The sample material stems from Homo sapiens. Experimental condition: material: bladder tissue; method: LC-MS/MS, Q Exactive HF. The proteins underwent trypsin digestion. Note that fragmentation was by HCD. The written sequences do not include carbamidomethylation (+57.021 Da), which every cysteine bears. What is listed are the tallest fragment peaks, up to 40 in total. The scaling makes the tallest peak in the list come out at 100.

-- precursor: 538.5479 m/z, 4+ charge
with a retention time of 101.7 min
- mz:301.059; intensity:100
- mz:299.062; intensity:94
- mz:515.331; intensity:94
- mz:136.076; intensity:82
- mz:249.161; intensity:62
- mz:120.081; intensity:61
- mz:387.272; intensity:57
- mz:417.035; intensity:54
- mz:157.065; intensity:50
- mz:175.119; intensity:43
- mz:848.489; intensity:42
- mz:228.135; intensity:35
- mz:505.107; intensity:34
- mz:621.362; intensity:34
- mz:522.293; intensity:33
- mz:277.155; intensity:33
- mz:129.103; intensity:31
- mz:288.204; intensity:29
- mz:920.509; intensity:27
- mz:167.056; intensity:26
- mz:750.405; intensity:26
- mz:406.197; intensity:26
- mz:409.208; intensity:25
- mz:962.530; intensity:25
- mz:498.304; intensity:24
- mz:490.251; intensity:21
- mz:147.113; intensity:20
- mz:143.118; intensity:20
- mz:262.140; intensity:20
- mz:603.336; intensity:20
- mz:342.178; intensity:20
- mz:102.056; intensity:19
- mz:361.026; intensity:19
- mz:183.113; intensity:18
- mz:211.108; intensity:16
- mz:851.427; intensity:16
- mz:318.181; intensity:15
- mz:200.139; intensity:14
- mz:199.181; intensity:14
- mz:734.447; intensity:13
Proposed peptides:
- YLEYLEDGKVLEALQVLR (prob. 90%)
Mods: none
Chemical formula: C99H159N23O30
Share of listed intensity explained: 33%
Backbone bonds with an ion: 6 of 17
From protein: WD repeat-containing protein 26 (WDR26, Q9H7D7)
Neutral mass: 2150.162 Da
Residues the ladder does not order: Y1-L2, Y4-L14
Interpreted peaks:
- mz:301.059; intensity:100; annotation:?
- mz:299.062; intensity:94; annotation:?
- mz:515.331; intensity:94; annotation:y4
- mz:136.076; intensity:82; annotation:Imm-Y
- mz:249.161; intensity:62; annotation:a2
- mz:120.081; intensity:61; annotation:?
- mz:387.272; intensity:57; annotation:y3
- mz:417.035; intensity:54; annotation:?
- mz:157.065; intensity:50; annotation:?
- mz:175.119; intensity:43; annotation:y1
- mz:848.489; intensity:42; annotation:?
- mz:228.135; intensity:35; annotation:?
- mz:505.107; intensity:34; annotation:?
- mz:621.362; intensity:34; annotation:?
- mz:522.293; intensity:33; annotation:?
- mz:277.155; intensity:33; annotation:b2
- mz:129.103; intensity:31; annotation:?
- mz:288.204; intensity:29; annotation:y2
- mz:920.509; intensity:27; annotation:?
- mz:167.056; intensity:26; annotation:?
- mz:750.405; intensity:26; annotation:?
- mz:406.197; intensity:26; annotation:b3
- mz:409.208; intensity:25; annotation:?
- mz:962.530; intensity:25; annotation:?
- mz:498.304; intensity:24; annotation:y4-NH3
- mz:490.251; intensity:21; annotation:?
- mz:147.113; intensity:20; annotation:?
- mz:143.118; intensity:20; annotation:?
- mz:262.140; intensity:20; annotation:?
- mz:603.336; intensity:20; annotation:?
- mz:342.178; intensity:20; annotation:?
- mz:102.056; intensity:19; annotation:Imm-E
- mz:361.026; intensity:19; annotation:?
- mz:183.113; intensity:18; annotation:?
- mz:211.108; intensity:16; annotation:?
- mz:851.427; intensity:16; annotation:?
- mz:318.181; intensity:15; annotation:?
- mz:200.139; intensity:14; annotation:?
- mz:199.181; intensity:14; annotation:?
- mz:734.447; intensity:13; annotation:?